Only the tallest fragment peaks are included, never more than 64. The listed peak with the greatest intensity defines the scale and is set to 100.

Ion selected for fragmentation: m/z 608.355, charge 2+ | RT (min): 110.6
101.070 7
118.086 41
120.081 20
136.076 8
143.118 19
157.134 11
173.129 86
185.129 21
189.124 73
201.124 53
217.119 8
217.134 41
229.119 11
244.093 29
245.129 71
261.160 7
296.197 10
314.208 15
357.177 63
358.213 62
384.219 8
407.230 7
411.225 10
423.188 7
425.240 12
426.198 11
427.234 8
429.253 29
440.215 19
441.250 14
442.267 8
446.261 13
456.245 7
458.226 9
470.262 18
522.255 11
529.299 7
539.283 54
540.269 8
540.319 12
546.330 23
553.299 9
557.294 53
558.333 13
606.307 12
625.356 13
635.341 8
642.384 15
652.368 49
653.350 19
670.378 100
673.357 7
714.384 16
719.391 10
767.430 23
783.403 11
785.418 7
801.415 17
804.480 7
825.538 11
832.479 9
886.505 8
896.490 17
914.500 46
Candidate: TVIDQIPFLAV, 99%
Calculated mass: 1214.6911 Da; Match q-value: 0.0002; Source protein: Protein phosphatase 1D (PPM1D, O15297); Protein's organism: Homo sapiens; Order not fixed by the main ion series: T1-V2, D4-Q5
Explained peaks:
101.070 7 <imm. Q>
118.086 41 <y1+>
120.081 20 <imm. F>
136.076 8 <n/a>
143.118 19 <n/a>
157.134 11 <internal LA-CO>
173.129 86 <a2+>
185.129 21 <internal LA>
189.124 73 <y2+>
201.124 53 <b2+>
217.119 8 <n/a>
217.134 41 <internal PF-CO>
229.119 11 <internal ID>
244.093 29 <internal DQ>
245.129 71 <internal PF>
261.160 7 <internal FL>
296.197 10 <b3-H2O+>
314.208 15 <b3+>
357.177 63 <internal IDQ>
358.213 62 <internal IPF>
384.219 8 <n/a>
407.230 7 <n/a>
411.225 10 <b4-H2O+>
423.188 7 <n/a>
425.240 12 <n/a>
426.198 11 <n/a>
427.234 8 <n/a>
429.253 29 <internal PFLA>
440.215 19 <n/a>
441.250 14 <n/a>
442.267 8 <n/a>
446.261 13 <n/a>
456.245 7 <internal VIDQ>
458.226 9 <n/a>
470.262 18 <internal IDQI>
522.255 11 <n/a>
529.299 7 <a5+>
539.283 54 <b5-H2O+>
540.269 8 <b5-NH3+>
540.319 12 <n/a>
546.330 23 <y5+>
553.299 9 <n/a>
557.294 53 <b5+>
558.333 13 <n/a>
606.307 12 <n/a>
625.356 13 <n/a>
635.341 8 <n/a>
642.384 15 <a6+>
652.368 49 <b6-H2O+>
653.350 19 <b6-NH3+>
670.378 100 <b6+>
673.357 7 <n/a>
714.384 16 <n/a>
719.391 10 <n/a>
767.430 23 <b7+>
783.403 11 <n/a>
785.418 7 <n/a>
801.415 17 <n/a>
804.480 7 <n/a>
825.538 11 <n/a>
832.479 9 <n/a>
886.505 8 <a8+>
896.490 17 <b8-H2O+>
914.500 46 <b8+>

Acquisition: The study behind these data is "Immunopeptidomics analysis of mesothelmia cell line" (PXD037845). The biological source of the sample is Homo sapiens. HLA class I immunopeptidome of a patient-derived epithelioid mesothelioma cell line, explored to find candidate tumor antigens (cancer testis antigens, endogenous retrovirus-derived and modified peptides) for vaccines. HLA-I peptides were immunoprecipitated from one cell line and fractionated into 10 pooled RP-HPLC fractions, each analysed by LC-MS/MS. No protease digestion was performed before the peptides were measured. The instrument used was Orbitrap Fusion.